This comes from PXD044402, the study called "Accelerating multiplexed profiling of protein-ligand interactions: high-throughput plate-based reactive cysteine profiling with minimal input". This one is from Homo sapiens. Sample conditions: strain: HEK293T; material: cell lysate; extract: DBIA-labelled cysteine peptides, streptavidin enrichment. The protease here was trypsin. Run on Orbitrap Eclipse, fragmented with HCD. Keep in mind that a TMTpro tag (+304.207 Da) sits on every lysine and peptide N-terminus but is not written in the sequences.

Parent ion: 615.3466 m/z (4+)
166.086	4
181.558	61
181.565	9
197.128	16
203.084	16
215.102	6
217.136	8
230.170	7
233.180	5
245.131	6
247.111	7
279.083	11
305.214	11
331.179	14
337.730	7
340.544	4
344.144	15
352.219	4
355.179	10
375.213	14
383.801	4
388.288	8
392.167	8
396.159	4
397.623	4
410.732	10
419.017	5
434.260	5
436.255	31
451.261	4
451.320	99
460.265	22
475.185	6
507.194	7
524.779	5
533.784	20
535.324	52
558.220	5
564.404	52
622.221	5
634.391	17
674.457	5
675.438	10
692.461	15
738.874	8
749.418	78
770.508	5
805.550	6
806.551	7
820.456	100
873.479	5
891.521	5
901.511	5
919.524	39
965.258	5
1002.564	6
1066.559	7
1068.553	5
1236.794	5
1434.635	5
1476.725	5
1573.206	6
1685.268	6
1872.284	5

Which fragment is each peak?
820.456: b5, 451.320: y1, 749.418: b4, 535.324: b2, 564.404: y2, 919.524: b6, 436.255: b1, 634.391: b3, 344.144: internal LDD, 692.461: y3, 305.214: cleaved tag, 279.083: internal M[Oxidation]M, 675.438: y3-NH3, 392.167: internal M[Oxidation]ML, 217.136: internal ML-CO, 1066.559: b7, 247.111: internal VM[Oxidation], 507.194: internal M[Oxidation]MLD, 1002.564: b7-CH4SO, 245.131: internal ML, 805.550: y4, 215.102: internal VD, 475.185: internal MLDD, 901.511: b6-H2O

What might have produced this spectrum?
{"MVVDAVM[Oxidation]MLDDLLQLK": "99%"}

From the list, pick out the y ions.
y1, y2, y3 and y4.

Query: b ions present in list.
b1, b2, b3, b4, b5, b6 and b7.

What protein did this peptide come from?
T-complex protein 1 subunit eta (CCT7, Q99832), residues 178 to 193.